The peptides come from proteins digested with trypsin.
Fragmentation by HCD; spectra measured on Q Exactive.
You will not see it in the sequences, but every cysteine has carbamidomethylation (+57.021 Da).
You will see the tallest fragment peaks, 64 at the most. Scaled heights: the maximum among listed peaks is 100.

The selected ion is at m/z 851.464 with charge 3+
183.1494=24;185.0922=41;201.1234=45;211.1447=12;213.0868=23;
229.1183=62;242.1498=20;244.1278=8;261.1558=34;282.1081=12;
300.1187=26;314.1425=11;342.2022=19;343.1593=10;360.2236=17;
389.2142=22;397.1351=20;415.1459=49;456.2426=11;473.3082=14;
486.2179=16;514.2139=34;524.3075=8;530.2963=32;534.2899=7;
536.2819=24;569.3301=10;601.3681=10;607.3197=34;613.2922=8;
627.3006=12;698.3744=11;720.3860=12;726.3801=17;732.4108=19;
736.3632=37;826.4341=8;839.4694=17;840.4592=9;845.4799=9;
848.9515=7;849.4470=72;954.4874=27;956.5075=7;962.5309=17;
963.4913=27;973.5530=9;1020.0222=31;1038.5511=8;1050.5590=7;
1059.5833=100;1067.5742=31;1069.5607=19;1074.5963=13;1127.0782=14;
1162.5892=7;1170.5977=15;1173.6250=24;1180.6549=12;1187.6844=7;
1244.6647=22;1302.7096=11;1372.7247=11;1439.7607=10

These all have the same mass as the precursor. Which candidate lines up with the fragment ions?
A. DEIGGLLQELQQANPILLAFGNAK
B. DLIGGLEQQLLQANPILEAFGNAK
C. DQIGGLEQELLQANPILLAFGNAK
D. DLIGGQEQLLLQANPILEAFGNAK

DLIGGLEQQLLQANPILEAFGNAK, choice B. Matched b and y ions by option: 5 for A, 20 for B, 3 for C and 17 for D.

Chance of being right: 0.98
Marked peaks: int(PI-CO) 183.1494; a2 201.1234; int(PI) 211.1447; b2 229.1183; int(QL) 242.1498; b3 342.2022; y4 389.2142; b5 456.2426; int(PILEA) 524.3075; y10++ 530.2963; y5 536.2819; b6 569.3301; y6 607.3197; b7 698.3744; y7 736.3632; b8 826.4341; y8 849.4470; b9 954.4874; y9 962.5309; y10 1059.5833; b10 1067.5742; y11 1173.6250; b11 1180.6549; y12 1244.6647; y13 1372.7247